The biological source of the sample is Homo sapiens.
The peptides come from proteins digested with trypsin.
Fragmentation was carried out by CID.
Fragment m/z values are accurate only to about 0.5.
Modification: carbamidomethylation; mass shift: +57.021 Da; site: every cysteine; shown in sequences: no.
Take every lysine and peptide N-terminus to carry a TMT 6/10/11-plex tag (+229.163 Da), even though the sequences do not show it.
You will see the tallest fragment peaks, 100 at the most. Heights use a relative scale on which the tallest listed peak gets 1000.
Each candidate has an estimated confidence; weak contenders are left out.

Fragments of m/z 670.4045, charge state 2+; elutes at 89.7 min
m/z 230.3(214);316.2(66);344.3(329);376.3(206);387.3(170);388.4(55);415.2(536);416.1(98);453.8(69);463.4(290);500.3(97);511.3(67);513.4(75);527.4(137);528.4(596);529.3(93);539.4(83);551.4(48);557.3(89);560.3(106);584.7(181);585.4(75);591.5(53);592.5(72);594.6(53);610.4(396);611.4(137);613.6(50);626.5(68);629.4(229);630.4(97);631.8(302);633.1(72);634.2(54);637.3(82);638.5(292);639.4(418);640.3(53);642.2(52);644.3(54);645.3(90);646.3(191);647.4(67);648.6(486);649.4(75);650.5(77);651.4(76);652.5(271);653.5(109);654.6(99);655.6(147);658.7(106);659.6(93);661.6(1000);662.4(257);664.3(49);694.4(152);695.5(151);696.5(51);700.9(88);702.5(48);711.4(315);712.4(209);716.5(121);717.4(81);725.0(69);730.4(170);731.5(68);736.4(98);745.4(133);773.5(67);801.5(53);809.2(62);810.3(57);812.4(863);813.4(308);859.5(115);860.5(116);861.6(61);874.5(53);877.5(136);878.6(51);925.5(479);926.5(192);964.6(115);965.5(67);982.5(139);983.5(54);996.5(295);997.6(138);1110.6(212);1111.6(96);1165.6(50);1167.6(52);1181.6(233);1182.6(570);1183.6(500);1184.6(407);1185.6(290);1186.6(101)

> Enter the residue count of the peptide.
Residue count: 8.

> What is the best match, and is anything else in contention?
NAITTFSK - 99%

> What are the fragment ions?
376.3 y1; 463.4 y2; 610.4 y3; 711.4 y4; 812.4 y5; 925.5 y6; 996.5 y7; 344.3 b1; 415.2 b2; 528.4 b3; 629.4 b4; 730.4 b5; 877.5 b6; 964.6 b7; 694.4 y4-NH3; 511.3 b3-NH3; 859.5 b6-H2O; 860.5 b6-NH3; 316.2 a1; 387.3 a2; 500.3 a3; 702.5 a5; 661.6 precursor-H2O++; 416.1 b2 M+1; 529.3 b3 M+1; 630.4 b4 M+1; 731.5 b5 M+1; 813.4 y5 M+1; 861.6 b6-NH3 M+1; 878.6 b6 M+1; 926.5 y6 M+1; 965.5 b7 M+1; 997.6 y7 M+1

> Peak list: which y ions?
y1, y2, y3, y4, y5, y6 and y7.